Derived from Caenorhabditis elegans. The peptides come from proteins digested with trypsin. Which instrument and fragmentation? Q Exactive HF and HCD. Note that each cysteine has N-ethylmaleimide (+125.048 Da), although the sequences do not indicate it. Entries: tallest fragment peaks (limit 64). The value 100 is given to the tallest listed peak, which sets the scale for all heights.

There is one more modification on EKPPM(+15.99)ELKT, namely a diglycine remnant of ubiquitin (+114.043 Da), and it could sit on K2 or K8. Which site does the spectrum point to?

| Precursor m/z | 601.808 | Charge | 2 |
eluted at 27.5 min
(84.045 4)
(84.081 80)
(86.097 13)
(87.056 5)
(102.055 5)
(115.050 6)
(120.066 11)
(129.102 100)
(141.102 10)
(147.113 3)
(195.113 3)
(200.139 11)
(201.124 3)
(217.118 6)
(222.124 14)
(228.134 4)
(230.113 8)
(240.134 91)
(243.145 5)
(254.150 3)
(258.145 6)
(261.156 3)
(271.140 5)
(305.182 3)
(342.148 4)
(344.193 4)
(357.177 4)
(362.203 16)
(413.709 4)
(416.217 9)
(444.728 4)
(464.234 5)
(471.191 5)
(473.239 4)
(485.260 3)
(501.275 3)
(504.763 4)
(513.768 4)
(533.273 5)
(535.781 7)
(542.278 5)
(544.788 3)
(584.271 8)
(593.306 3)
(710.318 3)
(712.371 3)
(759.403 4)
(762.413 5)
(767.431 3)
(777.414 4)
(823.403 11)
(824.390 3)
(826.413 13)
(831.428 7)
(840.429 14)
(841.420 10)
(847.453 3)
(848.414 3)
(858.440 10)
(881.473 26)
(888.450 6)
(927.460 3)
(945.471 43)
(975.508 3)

The site turns out to be K8: EKPPM(+15.99)ELK(+114.04)T. The assignment to K8 agrees with y2 at 362.203, b7 at 841.420 and y7 at 945.471, while the assignment to K2 does not.

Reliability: probable, 95%
Annotation: immonium E-H2O = 84.045, immonium K-NH3 = 84.081, immonium L/I = 86.097, a1 = 102.055, y1 = 120.066, b2-H2O = 240.134, b2 = 258.145, int(PPM(+15.99)) = 342.148, y2-H2O = 344.193, y2 = 362.203, y7-H2O^2+ = 464.234, int(PPM(+15.99)E) = 471.191, y7^2+ = 473.239, b8-H2O^2+ = 533.273, b8^2+ = 542.278, int(PPM(+15.99)EL) = 584.271, b6-H2O = 710.318, b7-CH4SO = 777.414, b7-H2O = 823.403, b7-NH3 = 824.390, int(PPM(+15.99)ELK(+114.04)) = 826.413, b7 = 841.420, y6 = 848.414, y7-CH4SO = 881.473, y7-H2O = 927.460, y7 = 945.471